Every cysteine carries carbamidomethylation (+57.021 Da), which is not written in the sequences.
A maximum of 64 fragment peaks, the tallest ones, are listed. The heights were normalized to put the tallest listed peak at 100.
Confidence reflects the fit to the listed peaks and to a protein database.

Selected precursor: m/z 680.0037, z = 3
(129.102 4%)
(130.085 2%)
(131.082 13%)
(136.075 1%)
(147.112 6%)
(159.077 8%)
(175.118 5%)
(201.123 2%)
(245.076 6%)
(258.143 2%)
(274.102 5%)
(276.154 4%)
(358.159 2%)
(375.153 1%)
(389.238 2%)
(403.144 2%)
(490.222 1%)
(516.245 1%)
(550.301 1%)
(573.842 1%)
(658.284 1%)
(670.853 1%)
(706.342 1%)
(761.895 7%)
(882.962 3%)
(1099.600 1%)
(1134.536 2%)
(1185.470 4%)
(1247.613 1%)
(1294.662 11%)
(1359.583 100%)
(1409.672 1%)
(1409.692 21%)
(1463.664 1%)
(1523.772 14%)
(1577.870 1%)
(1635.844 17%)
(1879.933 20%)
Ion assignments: 147.112 is y1 +K | 276.154 is y2 +E | 389.238 is y3 +L | 1294.662 is y11 | 1409.692 is y12 +N[Deamidated] | 761.895 is y13(2+) +L | 1635.844 is y14 +L | 882.962 is y15(2+) +E | 1879.933 is y16 +D | 159.077 is b2 +SA | 274.102 is b3 +D | 403.144 is b4 +E | 1134.536 is b10 | 129.102 is y1-H2O | 130.085 is y1-NH3 | 258.143 is y2-H2O | 131.082 is a2 | 375.153 is a4 | 201.123 is int SL | 245.076 is int DE | 358.159 is int DEL
Candidate peptides:
1) SADELLN[Deamidated]FSRGEESLLEK, probability 98%
Molecular formula: C87H140N22O34; Calculated mass: 2036.9902 Da; Precursor mass error: -0.5 ppm; Share of listed intensity explained: 50%; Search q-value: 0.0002; Protein match: T-complex protein 1 subunit theta (LOC113498305, A0A7E5W0E1); Protein positions: 261-278; Precursor neutral mass: 2036.989 Da; Residues whose order the peaks leave open: S1-A2, F8-R10, G11-L15

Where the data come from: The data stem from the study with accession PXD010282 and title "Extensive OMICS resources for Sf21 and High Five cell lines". Species listed for the study: Spodoptera frugiperda and Trichoplusia ni. The protease used was trypsin. Peaks come from MaxQuant's processed lists, in which most multiply charged fragments are given as 1+.